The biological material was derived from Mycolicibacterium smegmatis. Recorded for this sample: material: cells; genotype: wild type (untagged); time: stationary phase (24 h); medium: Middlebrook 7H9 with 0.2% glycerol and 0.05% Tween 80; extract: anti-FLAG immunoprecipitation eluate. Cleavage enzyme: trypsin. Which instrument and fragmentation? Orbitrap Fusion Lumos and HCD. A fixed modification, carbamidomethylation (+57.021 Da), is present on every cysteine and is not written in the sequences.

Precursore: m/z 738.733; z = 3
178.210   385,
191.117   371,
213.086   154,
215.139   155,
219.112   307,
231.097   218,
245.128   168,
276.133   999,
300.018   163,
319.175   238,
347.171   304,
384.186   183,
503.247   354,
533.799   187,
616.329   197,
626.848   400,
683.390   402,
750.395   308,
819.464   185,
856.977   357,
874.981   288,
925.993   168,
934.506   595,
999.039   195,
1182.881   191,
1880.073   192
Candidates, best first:
#1 AFGAPPPRWPATLHVLPSAQT (confidence 0.90)
Bond coverage: 7 of 20 | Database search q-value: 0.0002 | Species: Mycolicibacterium smegmatis | Stretches of unproven order: A1-F2, P5-A11, T12-H14, P17-T21
Fragment assignments:
178.210   385 unassigned,
191.117   371 a2,
213.086   154 unassigned,
215.139   155 internal TL,
219.112   307 b2,
231.097   218 y2-NH3,
245.128   168 unassigned,
276.133   999 b3,
300.018   163 unassigned,
319.175   238 a4,
347.171   304 b4,
384.186   183 internal PSAQ,
503.247   354 y5,
533.799   187 y10^2+,
616.329   197 y6,
626.848   400 unassigned,
683.390   402 unassigned,
750.395   308 b14^2+,
819.464   185 unassigned,
856.977   357 unassigned,
874.981   288 unassigned,
925.993   168 y17-NH3^2+,
934.506   595 y17^2+,
999.039   195 unassigned,
1182.881   191 unassigned,
1880.073   192 unassigned